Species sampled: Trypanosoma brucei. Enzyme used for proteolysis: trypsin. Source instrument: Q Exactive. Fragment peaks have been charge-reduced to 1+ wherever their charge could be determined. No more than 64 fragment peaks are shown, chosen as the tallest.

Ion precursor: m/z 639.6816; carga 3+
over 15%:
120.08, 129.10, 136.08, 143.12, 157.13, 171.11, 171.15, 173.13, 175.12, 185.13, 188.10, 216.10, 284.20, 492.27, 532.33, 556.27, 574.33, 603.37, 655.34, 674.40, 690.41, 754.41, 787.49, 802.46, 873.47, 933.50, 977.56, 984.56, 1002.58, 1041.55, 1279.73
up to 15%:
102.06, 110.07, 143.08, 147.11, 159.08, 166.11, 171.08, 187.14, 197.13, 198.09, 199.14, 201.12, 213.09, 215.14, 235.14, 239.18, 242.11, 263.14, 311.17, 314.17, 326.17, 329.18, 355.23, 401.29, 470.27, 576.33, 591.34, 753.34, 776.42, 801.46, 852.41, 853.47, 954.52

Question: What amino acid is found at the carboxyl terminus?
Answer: Arginine [R].

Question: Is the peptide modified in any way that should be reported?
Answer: Yes, namely oxidation on M17.

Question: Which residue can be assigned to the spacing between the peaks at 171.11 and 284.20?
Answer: Gap 113.09: leucine or isoleucine (L/I), residue mass 113.08.

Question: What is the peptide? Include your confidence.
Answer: {"GLLAYGTTVSTVVVPHM[Oxidation]R": "confident, 99%"}

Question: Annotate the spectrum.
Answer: 110.07 -> H immonium | 136.08 -> Y immonium | 143.12 -> a2 | 171.11 -> b2 | 175.12 -> y1 | 284.20 -> b3 | 355.23 -> b4 | 492.27 -> y4-CH4SO | 556.27 -> y4 | 591.34 -> y5-CH4SO | 655.34 -> y5 | 754.41 -> y6 | 853.47 -> y7 | 954.52 -> y8 | 977.56 -> y9-CH4SO | 1041.55 -> y9

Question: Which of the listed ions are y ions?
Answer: y1, y4, y5, y6, y7, y8 and y9.

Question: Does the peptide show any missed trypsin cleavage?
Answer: There are none.

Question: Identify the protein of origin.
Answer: RNA-binding protein, putative (Tb11.01.5690, Q382C7), residues 20 to 37.